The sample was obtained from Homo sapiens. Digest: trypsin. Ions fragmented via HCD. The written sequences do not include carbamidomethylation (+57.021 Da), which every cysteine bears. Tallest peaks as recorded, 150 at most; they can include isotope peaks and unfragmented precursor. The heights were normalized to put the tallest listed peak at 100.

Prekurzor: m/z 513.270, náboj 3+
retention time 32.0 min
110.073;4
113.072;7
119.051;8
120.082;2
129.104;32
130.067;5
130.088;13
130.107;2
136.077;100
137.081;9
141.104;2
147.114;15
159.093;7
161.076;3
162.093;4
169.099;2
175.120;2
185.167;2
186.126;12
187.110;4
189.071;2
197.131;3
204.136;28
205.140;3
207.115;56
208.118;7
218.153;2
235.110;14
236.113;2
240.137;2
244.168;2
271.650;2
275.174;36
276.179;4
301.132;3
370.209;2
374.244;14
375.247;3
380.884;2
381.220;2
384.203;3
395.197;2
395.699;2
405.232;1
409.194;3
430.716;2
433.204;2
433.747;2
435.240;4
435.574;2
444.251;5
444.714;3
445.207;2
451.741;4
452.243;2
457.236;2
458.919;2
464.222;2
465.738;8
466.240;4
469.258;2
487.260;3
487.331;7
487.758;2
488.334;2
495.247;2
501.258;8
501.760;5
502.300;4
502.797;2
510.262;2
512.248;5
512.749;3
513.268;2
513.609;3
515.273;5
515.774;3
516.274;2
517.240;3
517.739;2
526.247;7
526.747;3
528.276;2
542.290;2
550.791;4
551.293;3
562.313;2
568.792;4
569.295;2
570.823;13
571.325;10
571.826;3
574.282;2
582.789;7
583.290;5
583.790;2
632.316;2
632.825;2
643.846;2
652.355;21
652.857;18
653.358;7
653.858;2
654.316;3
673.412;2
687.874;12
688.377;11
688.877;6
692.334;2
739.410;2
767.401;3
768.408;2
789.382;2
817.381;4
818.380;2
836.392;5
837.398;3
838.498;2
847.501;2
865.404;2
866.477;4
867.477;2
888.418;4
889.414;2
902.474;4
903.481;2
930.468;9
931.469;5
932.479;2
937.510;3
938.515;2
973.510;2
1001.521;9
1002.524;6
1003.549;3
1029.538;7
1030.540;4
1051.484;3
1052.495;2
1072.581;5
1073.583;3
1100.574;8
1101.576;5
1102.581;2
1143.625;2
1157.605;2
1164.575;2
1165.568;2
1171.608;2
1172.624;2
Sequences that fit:
1. YAYHRSSWLVAGK	90%
Mods: none | Share of listed intensity explained: 65% | Cleavages seen: 9 of 12 | From protein: T-box transcription factor TBX20 (TBX20, Q9UMR3) | Measured neutral mass: 1536.788 Da | Stretches of unproven order: H4-S7
Identified fragments: H immonium = 110.07; y1-H2O = 129.10; y1-NH3 = 130.09; y1-H2O isotope = 130.11; Y immonium = 136.08; Y immonium isotope = 137.08; y1 = 147.11; W immonium = 159.09; y2-H2O = 186.13; y2-NH3 = 187.11; y2 = 204.14; y2 isotope = 205.14; a2 = 207.12; a2 isotope = 208.12; b2 = 235.11; b2 isotope = 236.11; y5^2+ = 244.17; y3 = 275.17; y3 isotope = 276.18; int(YH) = 301.13; y4 = 374.24; y4 isotope = 375.25; y10^3+ = 380.88; y10^3+ isotope = 381.22; b7^2+ = 433.20; y11^3+ = 435.24; y11^3+ isotope = 435.57; int(YHR) = 457.24; y12^3+ = 458.92; y5 = 487.33; y5 isotope = 488.33; b8-H2O^2+ = 517.24; b8-H2O^2+ isotope = 517.74; b8^2+ = 526.25; b8^2+ isotope = 526.75; int(AYHR) = 528.28; y10-NH3^2+ = 562.31; y10^2+ = 570.82; y10^2+ isotope = 571.33; y10^2+ 2nd isotope = 571.83; b9-NH3^2+ = 574.28; b9^2+ = 582.79; b9^2+ isotope = 583.29; b9^2+ 2nd isotope = 583.79; y11-NH3^2+ = 643.85; y11^2+ = 652.36; y11^2+ isotope = 652.86; y11^2+ 2nd isotope = 653.36; y11^2+ 3rd isotope = 653.86; y6 = 673.41; y12^2+ = 687.87; y12^2+ isotope = 688.38; y12^2+ 2nd isotope = 688.88; b7 = 865.40; b8 = 1051.48; b8 isotope = 1052.50; b9 = 1164.58; b9 isotope = 1165.57